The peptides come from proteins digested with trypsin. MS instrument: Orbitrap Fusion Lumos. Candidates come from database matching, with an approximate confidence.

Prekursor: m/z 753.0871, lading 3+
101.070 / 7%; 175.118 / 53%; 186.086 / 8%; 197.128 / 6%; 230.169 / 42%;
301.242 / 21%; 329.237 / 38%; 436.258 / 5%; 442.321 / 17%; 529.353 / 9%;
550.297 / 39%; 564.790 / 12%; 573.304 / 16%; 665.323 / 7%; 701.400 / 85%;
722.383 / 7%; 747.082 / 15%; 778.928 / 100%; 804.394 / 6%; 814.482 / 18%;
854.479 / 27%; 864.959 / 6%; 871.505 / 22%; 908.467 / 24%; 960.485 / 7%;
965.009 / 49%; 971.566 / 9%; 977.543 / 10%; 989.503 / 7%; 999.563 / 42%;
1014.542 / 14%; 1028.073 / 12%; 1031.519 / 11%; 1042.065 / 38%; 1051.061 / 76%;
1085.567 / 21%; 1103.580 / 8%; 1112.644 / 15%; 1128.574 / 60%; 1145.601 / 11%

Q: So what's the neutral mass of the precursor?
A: Neutral mass = 3 × (m/z − 1.00728) = 2256.239 Da.

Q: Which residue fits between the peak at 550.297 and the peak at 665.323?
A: The step is 115.026; aspartate (D) has residue mass 115.027 and matches it.

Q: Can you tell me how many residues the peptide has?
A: Number of residues: 19.

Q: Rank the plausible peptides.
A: [+229.1629]-VLSGDLGQLPAGVRDFVER (99%)

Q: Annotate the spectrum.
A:
101.070,imm(Q)
175.118,y1+
186.086,int(GQ)
230.169,intact tag
301.242,a1+
329.237,b1+
442.321,b2+
529.353,b3+
550.297,y4+
564.790,y10-NH3++
573.304,y10++
665.323,y5+
701.400,b5+
722.383,y13++
747.082,precursor-H2O+++
778.928,y14++
804.394,y6-NH3+
814.482,b6+
854.479,b15++
864.959,y16++
871.505,b7+
908.467,y17++
960.485,y8-NH3+
965.009,y18++
971.566,a8+
977.543,b17++
999.563,b8+
1031.519,y9-NH3+
1042.065,b18++
1112.644,b9+
1128.574,y10-NH3+
1145.601,y10+

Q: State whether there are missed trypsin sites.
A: 1 left uncut: after R14.